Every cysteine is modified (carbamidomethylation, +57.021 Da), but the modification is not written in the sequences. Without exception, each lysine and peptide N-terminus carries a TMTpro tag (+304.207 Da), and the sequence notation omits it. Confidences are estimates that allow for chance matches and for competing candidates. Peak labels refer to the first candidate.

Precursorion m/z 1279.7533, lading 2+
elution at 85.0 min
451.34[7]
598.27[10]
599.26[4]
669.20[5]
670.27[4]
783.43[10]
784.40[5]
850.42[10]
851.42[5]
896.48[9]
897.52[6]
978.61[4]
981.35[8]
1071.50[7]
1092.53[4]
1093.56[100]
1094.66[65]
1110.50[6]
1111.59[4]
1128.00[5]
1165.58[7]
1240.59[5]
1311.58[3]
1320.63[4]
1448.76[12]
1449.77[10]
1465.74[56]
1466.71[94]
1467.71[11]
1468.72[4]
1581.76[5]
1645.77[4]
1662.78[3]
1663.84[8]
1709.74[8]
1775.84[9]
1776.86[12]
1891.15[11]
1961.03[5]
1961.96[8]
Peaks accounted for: 451.34: y1+, 598.27: y2+, 669.20: y3+, 783.43: y4+, 896.48: y5+, 1110.50: y7+, 1465.74: y10+, 1071.50: y14++, 850.42: b2+, 978.61: b4+, 1093.56: b5+, 1448.76: b8+, 1662.78: b10+, 1775.84: b11+, 1961.03: b13+, 1092.53: y7-H2O+, 1645.77: b10-NH3+, 599.26: y2+ isotope, 784.40: y4+ isotope, 851.42: b2+ isotope, 897.52: y5+ isotope, 1094.66: b5+ isotope, 1111.59: y7+ isotope, 1449.77: b8+ isotope, 1776.86: b11+ isotope
Best candidate: LKGADPEETILNAFK
Probability correct: 0.99
Modified residues: only the fixed ones | Formula: C98[13C]21H195N21[15N]6O33 | Monoisotopic mass: 2557.4937 Da | Backbone bonds with an ion: 10 of 14 | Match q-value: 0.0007 | From protein: Myosin regulatory light chain 2, ventricular/cardiac muscle isoform (MYL2, P10916) | Position in protein: 90-104 | Protein's organism: Homo sapiens | Observed mass: 2557.492 Da | Order not fixed by the main ion series: G3-A4, P6-E8, T9-I10

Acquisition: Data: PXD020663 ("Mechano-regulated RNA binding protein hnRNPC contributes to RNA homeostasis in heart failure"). Source organism: Homo sapiens. The protein sample was treated with trypsin for digestion. For these measurements the instrument was Orbitrap Fusion Lumos and fragmentation was done by CID. The fragment scans are low resolution (about ±0.5 m/z).